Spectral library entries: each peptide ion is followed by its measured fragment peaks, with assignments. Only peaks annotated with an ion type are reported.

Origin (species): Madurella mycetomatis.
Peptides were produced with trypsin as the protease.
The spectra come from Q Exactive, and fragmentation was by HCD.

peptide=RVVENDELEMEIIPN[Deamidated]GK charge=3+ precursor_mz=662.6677
147.113 11 y1
187.107 10 y2-17
204.134 45 y2
213.087 8 PN[Deamidated] internal
215.139 19 EL-28 internal
233.095 8 EM-28 internal
243.133 12 EL internal
261.089 17 EM internal
270.107 10 PN[Deamidated]G internal
319.162 16 y3
327.248 8 a3
355.244 11 b3
398.202 18 y4-18
416.213 100 y4
484.285 7 b4
529.297 21 y5
598.328 11 b5
696.327 11 b6-17
713.359 66 b6
814.403 15 a7
842.400 66 b7
920.440 7 b16(2+)
955.489 15 b8
1056.531 14 a9
1084.534 29 b9
1344.611 9 b11
1345.610 11 b11+i
Estimated confidence: 0.99

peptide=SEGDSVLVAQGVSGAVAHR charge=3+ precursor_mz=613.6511
158.092 13 y1-17
175.119 63 y1
189.087 65 a2
217.082 38 b2
228.135 13 GAV internal
257.124 12 AQG internal
284.197 22 LVA internal
383.214 25 y3
383.262 15 VLVA internal
482.279 12 y4
610.344 36 y6
697.374 100 y7
796.441 21 y8
853.463 87 y9
964.483 16 y10-17
981.518 35 y10
1052.556 56 y11
1151.622 26 y12
Estimated confidence: 0.99